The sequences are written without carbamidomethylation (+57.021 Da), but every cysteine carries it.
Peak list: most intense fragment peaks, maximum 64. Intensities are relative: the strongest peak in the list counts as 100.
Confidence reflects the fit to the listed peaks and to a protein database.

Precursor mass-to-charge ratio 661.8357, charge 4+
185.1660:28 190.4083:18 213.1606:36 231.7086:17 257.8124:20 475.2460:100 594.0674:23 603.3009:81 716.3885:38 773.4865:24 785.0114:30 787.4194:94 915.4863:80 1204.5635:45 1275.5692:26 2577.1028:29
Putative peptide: VLILDEATSALDAQCEQALQNWR
Conf.: 90%
Elemental formula: C113H182N32O39S; Theoretical neutral mass: 2643.2963 Da; Mass error: +6.6 ppm; Intensity explained: 73%; Bonds covered: 7 of 22; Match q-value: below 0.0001; Precursor neutral mass: 2643.314 Da; Order not shown by the fragments: V1-L2, I3-Q14, C15-E16, N21-R23
Peak identities: 185.1660 a2, 213.1606 b2, 475.2460 y3, 603.3009 y4, 716.3885 y5, 787.4194 y6, 915.4863 y7, 1204.5635 y9

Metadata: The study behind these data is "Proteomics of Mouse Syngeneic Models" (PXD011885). Sample species: Mus musculus. Digestion was done with trypsin. Peptides were fragmented with HCD and the spectra were recorded on Q Exactive.